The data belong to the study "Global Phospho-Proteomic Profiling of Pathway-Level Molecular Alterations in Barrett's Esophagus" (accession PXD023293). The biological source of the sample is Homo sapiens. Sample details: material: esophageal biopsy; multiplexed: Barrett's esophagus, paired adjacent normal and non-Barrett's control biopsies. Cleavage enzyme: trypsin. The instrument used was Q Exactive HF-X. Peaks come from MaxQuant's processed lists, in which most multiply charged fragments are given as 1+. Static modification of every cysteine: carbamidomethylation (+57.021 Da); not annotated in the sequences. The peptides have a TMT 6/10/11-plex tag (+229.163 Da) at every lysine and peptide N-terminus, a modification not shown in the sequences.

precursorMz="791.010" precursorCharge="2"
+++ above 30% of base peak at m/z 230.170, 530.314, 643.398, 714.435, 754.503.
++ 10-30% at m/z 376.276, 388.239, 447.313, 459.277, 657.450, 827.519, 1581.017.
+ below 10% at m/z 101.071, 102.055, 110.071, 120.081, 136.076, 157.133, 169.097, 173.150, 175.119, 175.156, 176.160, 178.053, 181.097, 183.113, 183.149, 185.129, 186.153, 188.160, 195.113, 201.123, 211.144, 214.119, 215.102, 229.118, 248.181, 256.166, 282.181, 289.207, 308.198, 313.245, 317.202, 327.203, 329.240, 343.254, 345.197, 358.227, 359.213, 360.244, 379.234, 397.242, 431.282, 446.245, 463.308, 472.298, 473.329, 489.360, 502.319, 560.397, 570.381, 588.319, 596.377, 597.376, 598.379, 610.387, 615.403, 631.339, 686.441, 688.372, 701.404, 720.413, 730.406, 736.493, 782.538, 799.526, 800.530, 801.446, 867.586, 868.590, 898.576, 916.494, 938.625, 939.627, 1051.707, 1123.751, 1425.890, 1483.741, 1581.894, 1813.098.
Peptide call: SAAAIALPPIAK (confidence 99%)
Modified residues: only the fixed ones
Elemental formula: C68[13C]8H131N15[15N]2O18
Calculated monoisotopic mass: 1580.0067 Da
Matched intensity: 79%
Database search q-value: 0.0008
Precursor neutral mass: 1580.005 Da
Assigned peaks: 157.133: int AI-28, 183.149: int LP-28, 185.129: int AI, 195.113: int PP, 211.144: int LP, 214.119: int AAA, 230.170: tag ion, 256.166: int AAI, 282.181: int ALP, 289.207: a1, 308.198: int LPP, 317.202: b1, 327.203: int AAAI, 360.244: a2, 376.276: y1, 379.234: int ALPP, 388.239: b2, 431.282: a3, 447.313: y2, 459.277: b3, 502.319: a4, 530.314: b4, 560.397: y3, 615.403: a5, 643.398: b5, 657.450: y4, 686.441: a6, 714.435: b6, 754.503: y5, 799.526: a7, 827.519: b7, 867.586: y6, 938.625: y7, 1051.707: y8, 1581.017: parent